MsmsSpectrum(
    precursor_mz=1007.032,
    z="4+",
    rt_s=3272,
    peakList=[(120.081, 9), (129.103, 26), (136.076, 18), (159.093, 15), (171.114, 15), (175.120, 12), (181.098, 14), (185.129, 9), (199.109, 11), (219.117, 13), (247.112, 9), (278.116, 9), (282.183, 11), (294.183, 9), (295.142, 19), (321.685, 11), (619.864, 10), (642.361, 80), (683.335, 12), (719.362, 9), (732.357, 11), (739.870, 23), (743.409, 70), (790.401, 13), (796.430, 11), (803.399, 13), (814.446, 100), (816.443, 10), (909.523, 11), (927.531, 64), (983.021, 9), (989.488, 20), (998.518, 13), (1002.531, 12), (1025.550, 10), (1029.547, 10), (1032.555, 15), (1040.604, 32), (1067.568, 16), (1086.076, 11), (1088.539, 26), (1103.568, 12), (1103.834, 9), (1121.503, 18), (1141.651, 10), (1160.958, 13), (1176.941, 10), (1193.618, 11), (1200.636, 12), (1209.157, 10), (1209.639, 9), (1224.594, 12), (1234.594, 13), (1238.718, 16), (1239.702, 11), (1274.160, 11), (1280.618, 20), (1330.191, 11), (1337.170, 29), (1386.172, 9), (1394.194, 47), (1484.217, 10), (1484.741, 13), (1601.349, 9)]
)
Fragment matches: y1 = 175.12; y5 = 642.36; y5^2 = 321.69; y6 = 743.41; y7 = 814.45; y8 = 927.53; y9 = 1040.60; y10 = 1141.65; y11 = 1238.72; y11^2 = 619.86; y22^2 = 1274.16; b6 = 732.36; b7 = 803.40; b8 = 989.49; b9 = 1088.54; b11^2 = 683.34; b12^2 = 739.87; b21^2 = 1280.62; b22^2 = 1337.17; b23^2 = 1394.19; y7-18 = 796.43; y8-18 = 909.52; b10-17 = 1234.59; b25-18^2 = 1484.22; b25-17^2 = 1484.74; parent-18^4 = 1002.53; int(PT-28) = 171.11; int(PT-18) = 181.10; int(IA) = 185.13; int(PT) = 199.11; int(YN) = 278.12; imm(Y) = 136.08; imm(W) = 159.09
Interpretation: KDPYLDAWVYNLMTENNIEHLLNPTLIATPEQLR 90%
Mods: none
Theoretical neutral mass: 4024.0404 Da
Intensity explained: 68%
Backbone bonds with an ion: 16 of 33
Source protein: Damage-control phosphatase ARMT1-like metal-binding domain-containing protein (DVU_1887, Q72AV3)
Species: Nitratidesulfovibrio vulgaris
Neutral mass: 4024.099 Da

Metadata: Species listed for the study: Nitratidesulfovibrio vulgaris str. Hildenborough and Methanococcus maripaludis S2. Sample conditions: material: whole cells; medium: CCMA medium, anaerobic, 37 °C; time: stationary phase. Protein cleavage by trypsin. Setup: Orbitrap Exploris 480, HCD.